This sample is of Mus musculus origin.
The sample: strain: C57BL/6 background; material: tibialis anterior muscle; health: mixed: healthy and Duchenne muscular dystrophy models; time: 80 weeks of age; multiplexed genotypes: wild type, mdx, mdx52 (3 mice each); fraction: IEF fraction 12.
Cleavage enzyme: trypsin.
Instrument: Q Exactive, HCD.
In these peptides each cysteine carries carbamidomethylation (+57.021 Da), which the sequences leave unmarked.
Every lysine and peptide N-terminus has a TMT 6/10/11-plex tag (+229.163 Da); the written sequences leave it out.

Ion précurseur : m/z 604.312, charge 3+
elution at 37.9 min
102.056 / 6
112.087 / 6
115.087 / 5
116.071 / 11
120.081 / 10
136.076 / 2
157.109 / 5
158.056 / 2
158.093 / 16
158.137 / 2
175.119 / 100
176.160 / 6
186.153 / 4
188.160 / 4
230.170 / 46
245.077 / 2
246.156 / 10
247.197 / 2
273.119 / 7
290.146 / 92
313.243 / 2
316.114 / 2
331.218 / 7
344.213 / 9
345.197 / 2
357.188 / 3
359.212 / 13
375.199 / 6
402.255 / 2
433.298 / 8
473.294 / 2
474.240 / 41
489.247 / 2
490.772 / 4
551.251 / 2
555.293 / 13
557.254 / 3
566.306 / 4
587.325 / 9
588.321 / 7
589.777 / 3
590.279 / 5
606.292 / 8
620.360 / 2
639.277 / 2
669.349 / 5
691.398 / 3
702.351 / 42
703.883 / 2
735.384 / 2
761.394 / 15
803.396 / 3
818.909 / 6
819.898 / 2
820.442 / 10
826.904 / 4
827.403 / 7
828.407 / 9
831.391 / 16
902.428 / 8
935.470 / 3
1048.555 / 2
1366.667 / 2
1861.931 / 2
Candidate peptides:
* EDLDEAFKDDR [99%]
Modified residues: only the fixed ones
Formula: C72[13C]8H125N17[15N]2O28
Calculated mass: 1809.9151 Da
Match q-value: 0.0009
Residues the ladder does not order: F7-K8
Peak annotations:
- y1+, 175.119
- y2+, 290.146
- y6++, 490.772
- y7++, 555.293
- y9++, 669.349
- b1+, 359.212
- b2+, 474.240
- b3+, 587.325
- b4+, 702.351
- b5+, 831.391
- b6+, 902.428
- b8++, 703.883
- b9++, 761.394
- b10++, 818.909
- y1-H2O+, 157.109
- y1-NH3+, 158.093
- y2-NH3+, 273.119
- a1+, 331.218
- a5+, 803.396
- int. DE, 245.077
- int. DEA, 316.114
- int. KD, 473.294
- int. KDD, 588.321
- int. FKD, 620.360
- int. AFKD, 691.398
- int. FKDD, 735.384
- immonium E, 102.056
- immonium R-NH3, 112.087
- immonium F, 120.081
- whole tag, 230.170